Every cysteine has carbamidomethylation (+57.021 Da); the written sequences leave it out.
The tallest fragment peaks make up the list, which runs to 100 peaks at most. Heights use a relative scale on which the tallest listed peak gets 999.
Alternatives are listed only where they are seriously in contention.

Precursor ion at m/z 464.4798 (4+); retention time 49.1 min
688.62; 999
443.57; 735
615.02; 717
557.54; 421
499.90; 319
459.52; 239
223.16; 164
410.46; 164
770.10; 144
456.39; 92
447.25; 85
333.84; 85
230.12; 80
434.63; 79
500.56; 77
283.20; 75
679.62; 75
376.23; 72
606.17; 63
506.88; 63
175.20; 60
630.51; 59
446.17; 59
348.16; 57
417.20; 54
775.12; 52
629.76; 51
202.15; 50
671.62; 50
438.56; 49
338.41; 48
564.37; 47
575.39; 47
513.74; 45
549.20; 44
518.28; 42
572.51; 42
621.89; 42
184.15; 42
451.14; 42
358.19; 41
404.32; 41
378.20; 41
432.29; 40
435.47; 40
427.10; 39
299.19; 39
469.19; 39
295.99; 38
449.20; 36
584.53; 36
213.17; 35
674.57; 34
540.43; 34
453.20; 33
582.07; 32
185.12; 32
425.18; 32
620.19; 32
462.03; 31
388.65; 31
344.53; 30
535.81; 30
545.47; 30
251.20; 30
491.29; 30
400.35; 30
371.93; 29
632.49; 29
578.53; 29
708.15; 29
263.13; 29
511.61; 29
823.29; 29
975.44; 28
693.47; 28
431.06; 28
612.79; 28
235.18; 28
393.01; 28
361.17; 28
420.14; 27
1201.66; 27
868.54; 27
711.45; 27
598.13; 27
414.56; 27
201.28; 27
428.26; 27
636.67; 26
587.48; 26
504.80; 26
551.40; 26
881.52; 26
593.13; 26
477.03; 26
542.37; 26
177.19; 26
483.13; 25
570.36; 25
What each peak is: 175.20 y1 +R, 417.20 y3 +LE, 545.47 y4 +K, 632.49 y5 +S, 443.57 y7++ +PR, 499.90 y8++ +I, 333.84 y8+++, 557.54 y9++ +D, 615.02 y10++ +D, 410.46 y10+++, 688.62 y11++ +F, 459.52 y11+++, 770.10 y12++ +Y, 230.12 b2 +ND, 202.15 a2
Proposed sequence: NDSYFDDIPRSKLER
Chance of being right: 99%
Mods: none
Chemical formula: C80H123N23O28
Precursor error: -0.4 ppm
Matched intensity: 55%
Cleavages seen: 11 of 14
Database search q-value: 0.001
From protein: Ankyrin repeat and sterile alpha motif domain-containing protein 1B isoform X8 (ANKS1B, A0ABM5GFB4)
Order not shown by the fragments: N1-D2, P9-R10, L13-E14

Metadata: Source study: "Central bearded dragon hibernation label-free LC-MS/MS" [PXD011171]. Material from Pogona vitticeps was analysed. The study profiles transcriptome and proteome changes across the hibernation season in a reptile, the central bearded dragon. Brain, heart and skeletal muscle were taken from three male animals per time point; proteomics compared late hibernation with 2 months post-arousal using label-free quantification. The protease used was trypsin. The measurements were made on Orbitrap Fusion Lumos. The fragment scans are low resolution (about ±0.5 m/z).